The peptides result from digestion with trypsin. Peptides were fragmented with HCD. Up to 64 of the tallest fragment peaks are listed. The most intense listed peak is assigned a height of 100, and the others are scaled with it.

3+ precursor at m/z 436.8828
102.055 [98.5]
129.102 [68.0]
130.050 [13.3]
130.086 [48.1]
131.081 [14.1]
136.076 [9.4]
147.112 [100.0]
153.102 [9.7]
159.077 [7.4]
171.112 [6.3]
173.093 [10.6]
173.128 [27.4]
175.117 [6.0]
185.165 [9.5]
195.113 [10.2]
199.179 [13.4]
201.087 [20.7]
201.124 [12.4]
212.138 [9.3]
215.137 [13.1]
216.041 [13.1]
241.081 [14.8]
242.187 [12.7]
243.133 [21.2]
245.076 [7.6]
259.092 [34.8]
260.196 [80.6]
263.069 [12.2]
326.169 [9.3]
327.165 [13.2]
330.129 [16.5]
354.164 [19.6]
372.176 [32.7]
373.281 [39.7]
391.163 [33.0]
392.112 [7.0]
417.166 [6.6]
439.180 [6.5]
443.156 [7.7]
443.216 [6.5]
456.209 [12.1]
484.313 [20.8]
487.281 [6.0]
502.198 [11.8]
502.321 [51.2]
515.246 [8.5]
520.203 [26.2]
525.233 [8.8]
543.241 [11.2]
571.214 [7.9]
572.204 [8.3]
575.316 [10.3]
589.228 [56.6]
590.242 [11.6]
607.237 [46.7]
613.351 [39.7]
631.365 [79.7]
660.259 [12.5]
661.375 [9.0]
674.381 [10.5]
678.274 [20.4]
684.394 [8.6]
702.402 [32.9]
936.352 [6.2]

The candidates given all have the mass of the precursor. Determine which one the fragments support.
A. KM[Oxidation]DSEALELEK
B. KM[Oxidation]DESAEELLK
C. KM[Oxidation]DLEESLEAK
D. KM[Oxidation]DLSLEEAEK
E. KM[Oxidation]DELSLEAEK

B
Match counts for b and y ions: 6 for A, 11 for B, 2 for C, 2 for D and 3 for E.

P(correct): 99%
Labelled peaks:
147.112 y1
102.055 E immonium
260.196 y2
631.365 y5
129.102 y1-H2O
589.228 b5-H2O
502.321 y4
130.086 y1-NH3
607.237 b5
373.281 y3
613.351 y5-H2O
259.092 internal-EE
391.163 b3
702.402 y6
372.176 internal-EEL
520.203 b4
243.133 internal-EL
484.313 y4-H2O
201.087 internal-AE
678.274 b6
354.164 internal-EEL-H2O
330.129 internal-AEE
241.081 internal-EE-H2O
131.081 internal-SA-CO
327.165 b3-CH4SO
215.137 internal-EL-CO
242.187 y2-H2O
660.259 b6-H2O
263.069 internal-M[Oxidation]D
456.209 b4-CH4SO
502.198 b4-H2O
543.241 b5-CH4SO
173.093 internal-AE-CO
212.138 b2-CH4SO
684.394 y6-H2O
245.076 internal-DE
159.077 internal-SA
392.112 internal-M[Oxidation]DE
443.216 internal-AEEL
936.352 b8